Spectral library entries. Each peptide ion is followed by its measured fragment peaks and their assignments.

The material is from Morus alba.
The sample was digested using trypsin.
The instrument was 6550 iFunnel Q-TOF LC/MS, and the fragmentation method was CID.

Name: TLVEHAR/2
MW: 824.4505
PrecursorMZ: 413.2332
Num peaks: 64
55.05 16
72.05 6
72.08 4 imm(V)
74.06 7 a1
86.09 20 imm(L/I)
101.07 22
110.07 22 imm(H)
116.01 6
129.05 8
130.08 10
147.11 10
158.06 6
166.16 5
185.17 4
187.14 100 a2
192.09 4
192.12 6
210.11 15
215.14 21 b2
215.97 9
216.14 14
222.01 6
222.95 5
223.15 8
234.02 13
236.96 4
237.02 7
244.17 6
246.16 6 y2
251.15 20
267.11 16 int EH
268.97 8
270.18 8
273.98 5
306.17 40 y5++
314.20 18 b3
320.15 5
335.94 9
356.19 15
359.99 5
362.71 12 y6++
366.18 19 y3-NH3
375.84 6
376.75 18
383.21 19 y3
390.16 7
391.78 10
395.97 6
420.23 9
443.25 6 b4
482.66 18
495.22 4
512.26 18 y4
552.31 4
564.30 9
574.32 5
578.21 4
581.33 6
609.96 5
611.32 88 y5
651.33 5 b6
724.40 8 y6
725.42 6
1547.78 5
Probability correct: 0.99

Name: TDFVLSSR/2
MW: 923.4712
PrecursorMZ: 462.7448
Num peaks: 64
58.06 9
70.03 10
73.08 10
86.10 52 imm(L/I)
87.05 22
120.08 95 imm(F)
121.08 16
129.07 11
130.07 9
131.62 13
140.07 11
158.09 12 y1-NH3
159.07 12
175.12 8 y1
189.08 24 a2
201.14 14
215.14 11
217.08 100 b2
219.15 17
224.13 19
227.04 10
244.17 12
247.14 25 int FV
257.15 8
262.15 9 y2
273.16 15
274.10 10
299.23 9
312.18 12
314.14 9
314.21 8
324.18 22
331.17 10 y3-H2O
349.18 38 y3
354.70 16 y6++
364.15 71 b3
367.95 10
371.80 10
386.20 12
393.49 22
410.21 13
417.22 11
418.22 8
430.20 19
435.22 16
445.15 9
450.89 15
453.62 13
454.24 19
478.73 20
484.78 13
511.27 13
520.26 13
543.20 14
561.33 69 y5
565.78 23
623.35 33
691.79 18
705.44 9
707.06 8
707.96 8
708.40 58 y6
737.43 19
823.43 11 y7
Probability correct: 0.99

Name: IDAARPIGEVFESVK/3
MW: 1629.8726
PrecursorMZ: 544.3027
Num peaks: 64
67.05 5
72.08 12 imm(V)
86.10 100 imm(L/I)
101.06 6
120.08 4
129.10 4
131.11 3
133.04 4
140.07 16
157.14 5
185.17 5
201.12 15 a2
220.12 4
229.12 23 b2
230.12 10
246.18 4 y2
271.13 4
277.15 4
299.26 4
333.21 3 y3
369.22 9 b7++
372.19 4
421.83 7
426.30 4
439.26 4
443.79 6
464.17 4
481.23 4
488.78 4
505.78 4
524.61 4
527.33 6
531.87 3
535.26 5
535.75 8
539.16 8
540.45 3
566.75 6
578.31 4
586.39 4
609.32 5 y5
624.23 4
625.28 5
625.34 6
628.30 11
628.63 4
628.96 8
647.73 5
662.45 3
666.24 4
666.37 3 y12++
666.87 4
679.57 6
701.89 23 y13++
702.39 25 y13++ isotope
750.89 4 y14-NH3++
751.36 4
758.24 4
759.40 35 y14++
760.88 5
871.45 4
909.47 6
1084.46 5
1344.68 3
Probability correct: 0.90

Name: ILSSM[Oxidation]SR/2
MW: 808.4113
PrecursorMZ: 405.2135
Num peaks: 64
70.06 5
86.09 51 imm(L/I)
87.10 7 imm(L/I) isotope
88.97 1
124.04 9
175.11 4
199.18 28 a2
199.30 3
200.18 12
212.02 9
227.17 38 b2
247.97 16
249.09 8
250.96 5
301.18 5
308.94 2
328.16 5
340.10 9
340.17 10
343.18 9
345.93 4
346.03 4
348.67 2 y6++
361.18 8
369.95 5
372.16 2
375.45 15
376.18 6
380.71 3
383.64 5
386.88 14
387.44 1
387.70 5
387.83 2
391.17 2 y3-H2O
396.21 5 prec-H2O++
396.83 1
399.86 9
432.20 10
467.19 6
468.77 8
474.94 2
494.07 2
496.22 4 y4
496.41 2
508.19 2
519.25 6 y5-CH4SO
544.37 2
565.24 4 y5-H2O
565.60 2
566.22 6 y5-NH3
583.25 100 y5
584.09 1
584.17 2
584.56 2
585.03 2
585.19 2
634.00 1
678.32 2 y6-H2O
696.33 27 y6
696.90 2
697.02 1
1281.42 1
1488.22 3
Probability correct: 0.85

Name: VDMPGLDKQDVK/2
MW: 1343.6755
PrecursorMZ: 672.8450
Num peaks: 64
56.05 13
72.08 17 imm(V)
84.08 11 imm(K-NH3)
86.10 10 imm(L/I)
104.05 71 imm(M)
129.10 11 y1-H2O
132.09 17
143.08 24
147.11 9 y1
148.11 18
167.08 8
187.10 13
201.02 17
215.10 18 b2
244.15 8
246.18 44 y2
253.09 18
263.14 13
274.12 13
294.16 10
301.13 18
325.15 15
346.14 46 b3
357.21 13 int LDK
358.15 8
369.19 24
377.70 9
385.34 13
413.12 9
415.20 8
420.92 8
435.20 11
470.18 8
500.28 100 y9++
525.89 12
526.20 11
548.36 19
560.19 8
565.23 8
565.80 55 y10++
596.66 8
614.83 15
617.36 30 y5
623.30 18 y11++
623.56 15
623.79 17
627.59 28
628.30 7
645.28 19
663.85 41 prec-H2O++
740.16 10
754.38 35
782.37 9
845.47 15 y7
879.79 9
902.51 15 y8
905.17 8
982.51 9 y9-NH3
999.54 30 y9
1001.55 17
1099.51 32 b10
1100.50 7
1144.59 11
1155.45 7
Probability correct: 0.99